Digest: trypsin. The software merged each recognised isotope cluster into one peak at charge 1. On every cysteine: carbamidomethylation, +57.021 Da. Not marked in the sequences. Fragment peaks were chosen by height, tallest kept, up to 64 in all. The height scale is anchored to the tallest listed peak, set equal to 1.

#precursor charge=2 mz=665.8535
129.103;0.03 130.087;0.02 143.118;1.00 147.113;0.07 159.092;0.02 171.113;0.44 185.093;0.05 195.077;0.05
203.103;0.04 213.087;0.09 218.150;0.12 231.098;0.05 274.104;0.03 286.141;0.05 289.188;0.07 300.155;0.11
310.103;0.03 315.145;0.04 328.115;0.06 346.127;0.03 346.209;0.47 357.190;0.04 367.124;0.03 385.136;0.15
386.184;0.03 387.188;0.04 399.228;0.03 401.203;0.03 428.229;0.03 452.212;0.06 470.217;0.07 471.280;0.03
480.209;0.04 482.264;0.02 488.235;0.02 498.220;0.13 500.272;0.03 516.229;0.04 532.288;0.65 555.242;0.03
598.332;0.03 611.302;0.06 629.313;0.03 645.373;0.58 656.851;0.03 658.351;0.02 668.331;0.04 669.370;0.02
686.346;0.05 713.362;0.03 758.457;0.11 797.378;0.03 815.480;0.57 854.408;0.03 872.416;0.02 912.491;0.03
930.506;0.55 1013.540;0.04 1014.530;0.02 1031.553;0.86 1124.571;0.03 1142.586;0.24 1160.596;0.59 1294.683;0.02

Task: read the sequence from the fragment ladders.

The neutral mass is 1329.692 Da for the 2+ precursor at m/z 665.8535.

y ladder, read from the C-terminal end, beginning with water plus a proton (19.018):
y1 147.113: +128.095 = K
y2 218.150: +71.037 = A
y3 289.188: +71.038 = A
y4 346.209: +57.021 = G
y5 532.288: +186.079 = W
y6 645.373: +113.085 = L/I
y7 758.457: +113.084 = L/I
y8 815.480: +57.023 = G
y9 930.506: +115.026 = D
y10 1031.553: +101.047 = T
y11 1160.596: +129.043 = E
Subtracting the last y ion from MH+: 170.10 = a gap that may be A + V, or G + L/I (this step gives no order)

b ladder (N-terminus first), start = proton (1.007):
b2 171.113: +170.106 = a gap that may be A + V, or G + L/I (this step gives no order)
b3 300.155: +129.042 = E
b4 401.203: +101.048 = T
b5 516.229: +115.026 = D

That gives {170.106}ETDGLLWGAAK; these steps do not settle the rest. Any L could be I.

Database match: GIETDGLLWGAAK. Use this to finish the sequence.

GI accounts for the 170.106 gap (calc. 170.106).
Total: 1329.693 Da calculated, 1329.692 Da from the precursor.

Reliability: almost certain
Annotation: 143.12 (a2), 1031.55 (y10), 532.29 (y5), 1160.60 (y11), 645.37 (y6), 815.48 (y8), 930.51 (y9), 346.21 (y4), 171.11 (b2), 1142.59 (y11-H2O), 498.22 (b5-H2O), 218.15 (y2), 758.46 (y7), 300.16 (b3), 213.09 (internal-ET-H2O), 289.19 (y3), 147.11 (y1), 328.12 (internal-ETD-H2O), 286.14 (internal-DGL), 231.10 (internal-ET), 315.15 (internal-WGA), 668.33 (b7-H2O), 387.19 (internal-TDGL), 357.19 (internal-LWG), 516.23 (b5), 1013.54 (y10-H2O), 203.10 (internal-ET-CO), 386.18 (internal-WGAA), 129.10 (y1-H2O), 656.85 (prec-H2O 2+), 401.20 (b4), 346.13 (internal-ETD), 912.49 (y9-H2O), 274.10 (internal-TDG), 428.23 (internal-LWGA), 555.24 (b6-H2O), 159.09 (immonium W), 488.24 (a5), 1014.53 (y10-NH3), 130.09 (y1-NH3)